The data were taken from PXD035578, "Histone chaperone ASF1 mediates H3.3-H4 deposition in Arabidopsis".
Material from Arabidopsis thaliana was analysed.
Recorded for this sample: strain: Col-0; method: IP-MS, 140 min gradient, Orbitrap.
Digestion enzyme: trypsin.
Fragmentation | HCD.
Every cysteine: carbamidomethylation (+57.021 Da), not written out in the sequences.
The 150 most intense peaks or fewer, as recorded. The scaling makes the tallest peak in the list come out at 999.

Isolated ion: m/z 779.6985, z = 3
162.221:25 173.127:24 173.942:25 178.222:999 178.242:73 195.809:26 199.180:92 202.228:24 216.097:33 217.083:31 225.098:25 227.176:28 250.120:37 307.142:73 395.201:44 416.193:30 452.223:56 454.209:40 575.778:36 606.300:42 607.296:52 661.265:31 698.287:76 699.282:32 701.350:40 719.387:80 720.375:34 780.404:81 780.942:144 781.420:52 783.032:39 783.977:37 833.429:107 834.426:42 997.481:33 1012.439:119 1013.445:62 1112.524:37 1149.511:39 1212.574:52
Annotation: b2 = 225.10; y2 = 307.14; b4 = 395.20; b5 = 452.22; y3 = 454.21; b7 = 606.30; y5 = 698.29; b8 = 719.39; b9 = 833.43; b9 isotope = 834.43; y8 = 1012.44; y8 isotope = 1013.45; y10 = 1212.57
Top hit: HSAVGPGINYETVSQVDEFCK
Match confidence: almost certain
Also possible: none
Mods: only the fixed ones
Calculated monoisotopic mass: 2336.0743 Da
Precursor mass error: -0.3 ppm
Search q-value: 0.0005
Precursor neutral mass: 2336.074 Da
Residues the ladder does not order: H1-S2, A3-V4, P6-G7, Y10-E11, T12-V13, S14-V16, D17-E18, C20-K21